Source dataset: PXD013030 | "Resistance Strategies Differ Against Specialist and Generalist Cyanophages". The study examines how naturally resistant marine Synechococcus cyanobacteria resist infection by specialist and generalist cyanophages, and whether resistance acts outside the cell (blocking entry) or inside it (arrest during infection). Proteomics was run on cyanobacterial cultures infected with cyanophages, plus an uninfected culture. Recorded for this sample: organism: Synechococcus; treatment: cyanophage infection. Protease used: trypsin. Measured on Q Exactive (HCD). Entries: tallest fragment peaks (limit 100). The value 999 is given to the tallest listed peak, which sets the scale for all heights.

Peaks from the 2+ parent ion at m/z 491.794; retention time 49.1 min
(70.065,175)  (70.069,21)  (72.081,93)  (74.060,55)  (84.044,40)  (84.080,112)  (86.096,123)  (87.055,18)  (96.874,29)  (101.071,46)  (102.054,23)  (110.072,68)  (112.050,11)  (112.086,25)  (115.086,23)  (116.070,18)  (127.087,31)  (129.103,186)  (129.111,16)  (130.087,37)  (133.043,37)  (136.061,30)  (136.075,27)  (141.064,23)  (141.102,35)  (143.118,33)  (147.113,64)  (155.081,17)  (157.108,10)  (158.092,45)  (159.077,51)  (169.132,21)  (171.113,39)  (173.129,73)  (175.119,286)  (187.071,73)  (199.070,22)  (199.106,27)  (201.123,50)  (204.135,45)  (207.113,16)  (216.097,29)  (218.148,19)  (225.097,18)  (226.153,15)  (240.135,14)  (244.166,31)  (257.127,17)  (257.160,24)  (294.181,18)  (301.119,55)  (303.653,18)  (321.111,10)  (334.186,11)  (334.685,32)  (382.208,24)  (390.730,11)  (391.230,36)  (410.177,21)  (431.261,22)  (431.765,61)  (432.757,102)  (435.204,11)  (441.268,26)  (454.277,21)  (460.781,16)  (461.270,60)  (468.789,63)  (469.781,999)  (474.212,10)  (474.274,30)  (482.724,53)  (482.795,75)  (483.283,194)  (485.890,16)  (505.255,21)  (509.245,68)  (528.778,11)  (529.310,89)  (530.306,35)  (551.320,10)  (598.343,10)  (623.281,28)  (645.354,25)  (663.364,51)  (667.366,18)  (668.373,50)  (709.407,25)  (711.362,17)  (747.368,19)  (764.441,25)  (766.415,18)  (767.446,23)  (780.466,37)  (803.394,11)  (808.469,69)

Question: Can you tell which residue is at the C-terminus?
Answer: R (arginine).

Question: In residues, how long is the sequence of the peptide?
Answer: The peptide has 9 residues.

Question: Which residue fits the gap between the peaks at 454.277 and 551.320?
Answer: The interval measures 97.043 and matches proline (P), residue mass 97.053.

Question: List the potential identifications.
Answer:
* TPVRPSAVR	0.98

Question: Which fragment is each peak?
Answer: 70.065 = P immonium | 72.081 = V immonium | 74.060 = a1 | 112.086 = R-NH3 immonium | 157.108 = y1-H2O | 158.092 = y1-NH3 | 171.113 = a2 | 175.119 = y1 | 199.106 = b2 | 257.160 = y2-NH3 | 432.757 = y8-NH3++ | 441.268 = y8++ | 454.277 = b4 | 482.795 = precursor-H2O++ | 483.283 = precursor-NH3++ | 529.310 = y5 | 551.320 = b5 | 668.373 = y6-NH3 | 709.407 = b7 | 767.446 = y7-NH3 | 808.469 = b8

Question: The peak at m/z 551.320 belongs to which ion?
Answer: Ion b5 is the peak at m/z 551.320: the first 5 residues (TPVRP), charge 1+.

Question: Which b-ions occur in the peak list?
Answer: b2, b4, b5, b7 and b8.